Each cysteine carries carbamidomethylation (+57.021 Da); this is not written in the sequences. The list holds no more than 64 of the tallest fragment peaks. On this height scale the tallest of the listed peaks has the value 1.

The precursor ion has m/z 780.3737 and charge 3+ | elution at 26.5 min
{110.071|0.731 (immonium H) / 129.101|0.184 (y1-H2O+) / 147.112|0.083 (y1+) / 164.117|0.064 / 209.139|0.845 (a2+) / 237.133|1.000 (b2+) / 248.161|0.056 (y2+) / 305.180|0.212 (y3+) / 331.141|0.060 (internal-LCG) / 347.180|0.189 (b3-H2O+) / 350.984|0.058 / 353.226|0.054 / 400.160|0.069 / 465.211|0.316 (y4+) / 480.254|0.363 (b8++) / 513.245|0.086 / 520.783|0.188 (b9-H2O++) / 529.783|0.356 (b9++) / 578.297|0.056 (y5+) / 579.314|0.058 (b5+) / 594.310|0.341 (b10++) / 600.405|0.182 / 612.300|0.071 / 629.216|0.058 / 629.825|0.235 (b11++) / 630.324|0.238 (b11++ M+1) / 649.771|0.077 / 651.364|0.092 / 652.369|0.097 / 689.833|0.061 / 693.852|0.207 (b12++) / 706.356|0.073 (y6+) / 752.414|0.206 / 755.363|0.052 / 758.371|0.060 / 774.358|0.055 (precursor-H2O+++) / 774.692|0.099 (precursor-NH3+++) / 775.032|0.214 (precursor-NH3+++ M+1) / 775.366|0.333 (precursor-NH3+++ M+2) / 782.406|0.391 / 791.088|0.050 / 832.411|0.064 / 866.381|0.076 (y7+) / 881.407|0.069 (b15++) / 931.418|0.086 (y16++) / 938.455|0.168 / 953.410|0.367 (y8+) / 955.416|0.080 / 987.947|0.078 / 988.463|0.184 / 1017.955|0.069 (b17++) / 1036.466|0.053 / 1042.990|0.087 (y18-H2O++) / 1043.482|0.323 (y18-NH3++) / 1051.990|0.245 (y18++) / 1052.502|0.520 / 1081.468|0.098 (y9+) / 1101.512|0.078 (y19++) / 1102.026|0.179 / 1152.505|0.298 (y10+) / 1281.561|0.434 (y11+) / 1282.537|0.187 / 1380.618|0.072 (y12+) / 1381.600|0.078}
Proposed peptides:
#1 HVQLTHDKVEAQSCQLCGTK | almost certain, 99%
Precursor error: -7.1 ppm
Matched intensity: 73%
Backbone bonds with an ion: 16 of 19
Taxon: Homo sapiens
Neutral mass: 2338.099 Da
Residues the ladder does not order: Q3-L4, H6-K8

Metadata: Material from Homo sapiens was analysed. Recorded for this sample: extract: whole proteome; method: triplex SILAC (light/medium/heavy), basic reversed-phase fractionation, Q Exactive; silac mix: light lenalidomide 1 uM, medium lenalidomide 10 uM, heavy DMSO; fraction: 22. Proteins were proteolysed with trypsin. Fragmentation | HCD.